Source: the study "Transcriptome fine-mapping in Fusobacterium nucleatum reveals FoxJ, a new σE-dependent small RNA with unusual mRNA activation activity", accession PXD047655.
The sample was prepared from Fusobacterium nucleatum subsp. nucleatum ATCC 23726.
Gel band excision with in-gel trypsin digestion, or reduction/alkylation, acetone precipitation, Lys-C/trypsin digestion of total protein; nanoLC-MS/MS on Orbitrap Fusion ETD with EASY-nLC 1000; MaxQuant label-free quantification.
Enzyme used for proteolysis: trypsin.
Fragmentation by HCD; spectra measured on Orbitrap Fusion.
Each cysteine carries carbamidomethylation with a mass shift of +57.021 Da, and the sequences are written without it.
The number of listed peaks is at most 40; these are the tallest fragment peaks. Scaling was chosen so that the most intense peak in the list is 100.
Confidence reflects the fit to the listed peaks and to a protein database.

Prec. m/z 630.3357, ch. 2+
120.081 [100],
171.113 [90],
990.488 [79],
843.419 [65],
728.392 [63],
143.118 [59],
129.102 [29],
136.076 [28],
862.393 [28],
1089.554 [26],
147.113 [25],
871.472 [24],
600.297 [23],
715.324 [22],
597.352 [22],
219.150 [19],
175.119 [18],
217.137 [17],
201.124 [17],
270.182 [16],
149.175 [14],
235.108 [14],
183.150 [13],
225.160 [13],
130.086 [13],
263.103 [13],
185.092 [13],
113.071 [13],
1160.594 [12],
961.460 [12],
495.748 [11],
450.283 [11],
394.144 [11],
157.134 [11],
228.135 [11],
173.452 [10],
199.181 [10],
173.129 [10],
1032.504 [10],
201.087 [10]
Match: VAVFDMFFRK
ID confidence: near certain
Modified residues: none
Formula: C61H90N14O13S
Matched intensity: 65%
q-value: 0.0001
Organism: Fusobacterium nucleatum
Observed mass: 1258.657 Da
Assigned peaks: 120.081 = immonium F, 129.102 = y1-H2O, 130.086 = y1-NH3, 143.118 = a2, 147.113 = y1, 171.113 = b2, 235.108 = int(FD-CO), 263.103 = int(FD), 270.182 = b3, 394.144 = int(FDM), 450.283 = y3, 495.748 = y7++, 597.352 = y4, 728.392 = y5, 843.419 = y6, 990.488 = y7, 1089.554 = y8, 1160.594 = y9